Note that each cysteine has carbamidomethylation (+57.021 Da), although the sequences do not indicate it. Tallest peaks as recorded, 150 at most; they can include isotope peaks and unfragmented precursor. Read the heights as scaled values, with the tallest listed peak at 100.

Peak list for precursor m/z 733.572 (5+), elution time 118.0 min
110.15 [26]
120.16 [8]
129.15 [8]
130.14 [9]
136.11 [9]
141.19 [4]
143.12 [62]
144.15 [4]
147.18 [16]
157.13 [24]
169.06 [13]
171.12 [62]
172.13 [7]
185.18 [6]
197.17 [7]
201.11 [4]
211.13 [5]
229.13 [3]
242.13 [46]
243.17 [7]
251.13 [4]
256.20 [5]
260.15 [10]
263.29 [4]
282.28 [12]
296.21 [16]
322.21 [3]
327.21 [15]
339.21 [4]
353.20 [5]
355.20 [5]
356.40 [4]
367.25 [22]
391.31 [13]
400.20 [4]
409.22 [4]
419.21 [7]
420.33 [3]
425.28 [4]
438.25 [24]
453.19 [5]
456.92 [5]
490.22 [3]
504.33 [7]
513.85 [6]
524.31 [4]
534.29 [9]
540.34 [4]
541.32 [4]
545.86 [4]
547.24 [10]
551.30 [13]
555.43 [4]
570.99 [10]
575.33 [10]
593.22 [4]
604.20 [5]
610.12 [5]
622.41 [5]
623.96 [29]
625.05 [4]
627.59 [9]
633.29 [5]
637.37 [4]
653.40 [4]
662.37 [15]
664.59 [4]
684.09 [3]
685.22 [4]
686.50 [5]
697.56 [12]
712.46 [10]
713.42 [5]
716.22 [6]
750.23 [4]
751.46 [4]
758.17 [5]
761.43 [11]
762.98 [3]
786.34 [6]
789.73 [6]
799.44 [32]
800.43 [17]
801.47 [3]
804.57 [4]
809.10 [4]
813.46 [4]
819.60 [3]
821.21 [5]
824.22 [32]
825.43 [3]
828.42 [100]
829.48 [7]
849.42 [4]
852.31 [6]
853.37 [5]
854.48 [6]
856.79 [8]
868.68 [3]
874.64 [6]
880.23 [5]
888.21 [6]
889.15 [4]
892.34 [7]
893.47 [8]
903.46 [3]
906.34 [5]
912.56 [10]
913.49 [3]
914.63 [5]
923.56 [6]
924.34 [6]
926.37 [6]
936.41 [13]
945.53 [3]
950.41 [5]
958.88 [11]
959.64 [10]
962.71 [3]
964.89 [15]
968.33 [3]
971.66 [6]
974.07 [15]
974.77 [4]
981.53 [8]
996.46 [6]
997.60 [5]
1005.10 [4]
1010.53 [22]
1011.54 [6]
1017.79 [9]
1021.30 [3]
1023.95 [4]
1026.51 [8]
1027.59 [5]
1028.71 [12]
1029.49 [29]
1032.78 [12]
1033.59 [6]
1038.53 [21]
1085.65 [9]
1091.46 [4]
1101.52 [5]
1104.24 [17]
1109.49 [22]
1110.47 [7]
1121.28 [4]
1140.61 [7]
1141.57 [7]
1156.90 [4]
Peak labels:
147.18 y1 +K
260.15 y2 +L
391.31 y3 +M
504.33 y4 +L
575.33 y5 +A
712.46 y6 +H
799.44 y7 +S
912.56 y8 +L
1026.51 y9 +N
1140.61 y10 +N
570.99 y10 2+
627.59 y11 2+ +I
1032.78 y18 2+
893.47 y23 3+
1010.53 y26 3+ +HDV
1104.24 y29 3+ +PAL
171.12 b2 +VA
242.13 b3 +A
355.20 b4 +I
129.15 y1-H2O
130.14 y1-NH3
143.12 a2
327.21 a4
110.15 imm(H)
120.16 imm(F)
713.42 y6 13C
800.43 y7 13C
913.49 y8 13C
1027.59 y9 13C
Call: VAAIPALHDVSEFIHFACTSEDINNLSHALMLK - 99%
PTMs: only the fixed ones; Calculated mass: 3662.8225 Da; Share of listed intensity explained: 33%; Bond coverage: 17 of 32; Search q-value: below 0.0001; Measured neutral mass: 3662.824 Da

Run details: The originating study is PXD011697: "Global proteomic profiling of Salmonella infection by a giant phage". Origin (species): Salmonella phage SPN3US. The sample: material: cells; medium: M9CA medium with glucose. Proteins were cut into peptides with trypsin. The peptides were measured on Orbitrap Fusion Lumos. Expect fragment mass errors of up to 0.5 m/z.